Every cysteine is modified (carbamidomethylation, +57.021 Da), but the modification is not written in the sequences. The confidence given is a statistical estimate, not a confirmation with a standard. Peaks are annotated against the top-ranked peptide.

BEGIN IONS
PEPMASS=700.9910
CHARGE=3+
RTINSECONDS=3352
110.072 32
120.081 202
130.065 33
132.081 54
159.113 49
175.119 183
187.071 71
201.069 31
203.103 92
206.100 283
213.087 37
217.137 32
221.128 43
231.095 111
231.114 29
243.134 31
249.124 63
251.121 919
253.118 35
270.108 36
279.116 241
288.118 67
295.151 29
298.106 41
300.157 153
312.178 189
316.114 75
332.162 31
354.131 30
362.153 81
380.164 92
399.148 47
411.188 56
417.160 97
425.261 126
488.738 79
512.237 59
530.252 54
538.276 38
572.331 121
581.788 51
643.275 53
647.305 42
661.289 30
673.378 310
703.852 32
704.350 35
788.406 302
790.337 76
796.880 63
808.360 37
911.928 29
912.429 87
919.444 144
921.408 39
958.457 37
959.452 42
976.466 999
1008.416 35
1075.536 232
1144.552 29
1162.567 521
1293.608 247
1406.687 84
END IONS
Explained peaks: 110.072 Imm-H, 120.081 Imm-F, 175.119 y_1+, 187.071 internal-EG, 221.128 internal-FT-CO, 231.114 internal-FT-H2O, 243.134 internal-EL, 249.124 internal-FT, 251.121 a_2+, 270.108 internal-TEG-H2O, 279.116 b_2+, 288.118 internal-TEG, 295.151 y_2-NH3+, 298.106 internal-EGE-H2O, 300.157 internal-GEL, 312.178 y_2+, 316.114 internal-EGE, 332.162 internal-LMS, 362.153 b_3-H2O+, 380.164 b_3+, 417.160 internal-TEGE, 425.261 y_3+, 488.738 y_8++, 538.276 y_9++, 572.331 y_4+, 581.788 y_10++, 647.305 y_11++, 673.378 y_5+, 703.852 y_12++, 704.350 y_12++ isotope, 788.406 y_6+, 790.337 b_7-H2O+, 796.880 y_14++, 808.360 b_7+, 911.928 y_16++, 919.444 y_7+, 958.457 y_8-H2O+, 959.452 y_8-H2O+ isotope, 976.466 y_8+, 1008.416 b_9-H2O+, 1075.536 y_9+, 1144.552 y_10-H2O+, 1162.567 y_10+, 1293.608 y_11+, 1406.687 y_12+
Top candidate: MFTEGELMSVGMDTFIHR
Confidence in the match: confident, 99%
Competing matches: -
Mods: none | Chemical formula: C91H141N23O28S3 | Calculated monoisotopic mass: 2099.9479 Da | Precursor error: +1.6 ppm | Backbone bonds with an ion: 15 of 17 | Organism: Homo sapiens | Order taken from the database: M1-F2, G5-E6

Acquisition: The sample was prepared from Homo sapiens. Peptide fragmentation: HCD.